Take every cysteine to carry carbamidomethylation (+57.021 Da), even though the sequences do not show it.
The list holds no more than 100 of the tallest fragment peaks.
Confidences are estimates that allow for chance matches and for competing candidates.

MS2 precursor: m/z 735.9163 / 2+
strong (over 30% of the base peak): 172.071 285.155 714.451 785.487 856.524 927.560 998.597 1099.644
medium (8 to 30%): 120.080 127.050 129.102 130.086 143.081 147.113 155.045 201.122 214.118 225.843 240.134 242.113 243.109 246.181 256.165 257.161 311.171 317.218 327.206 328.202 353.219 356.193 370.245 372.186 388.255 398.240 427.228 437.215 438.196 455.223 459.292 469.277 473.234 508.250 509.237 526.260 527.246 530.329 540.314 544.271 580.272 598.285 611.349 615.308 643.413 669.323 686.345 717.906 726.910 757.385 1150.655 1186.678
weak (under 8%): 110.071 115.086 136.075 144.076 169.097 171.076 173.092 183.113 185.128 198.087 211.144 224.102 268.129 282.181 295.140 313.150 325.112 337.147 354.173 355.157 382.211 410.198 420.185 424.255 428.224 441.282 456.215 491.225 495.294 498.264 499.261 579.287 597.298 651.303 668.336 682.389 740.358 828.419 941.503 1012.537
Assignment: GNLSTAAAAALAAAAVK
How sure: 0.99
Modified residues: none; Molecular formula: C63H111N19O21; Intensity explained: 69%; Bonds covered: 15 of 16; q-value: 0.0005; Precursor neutral mass: 1469.818 Da
Fragment annotation:
115.086  AA-28 internal
129.102  y1-18
130.086  y1-17
143.081  AA internal
144.076  a2
147.113  y1
155.045  b2-17
172.071  b2
173.092  TA internal
183.113  LS-18 internal
185.128  AL internal
201.122  LS internal
214.118  AAA internal
246.181  y2
256.165  AAL internal
257.161  a3
268.129  b3-17
285.155  b3
317.218  y3
354.173  b4-18
355.157  b4-17
370.245  y4-18
372.186  b4
388.255  y4
455.223  b5-18
459.292  y5
473.234  b5
526.260  b6-18
527.246  b6-17
530.329  y6
544.271  b6
597.298  b7-18
598.285  b7-17
615.308  b7
643.413  y7
668.336  b8-18
669.323  b8-17
686.345  b8
714.451  y8
726.910  prec-18(2+)
740.358  b9-17
757.385  b9
785.487  y9
828.419  b10
856.524  y10
927.560  y11
941.503  b11
998.597  y12
1012.537  b12
1099.644  y13
1186.678  y14

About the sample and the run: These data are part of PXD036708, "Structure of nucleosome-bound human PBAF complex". Origin (species): Homo sapiens. Recorded for this sample: strain: Expi293F; material: purified recombinant PBAF complex bound to acetylated nucleosome; treatment: DSS cross-linking with ADP-BeF3. Protein digestion was performed with trypsin. Instrument: Q Exactive (fragmentation by HCD).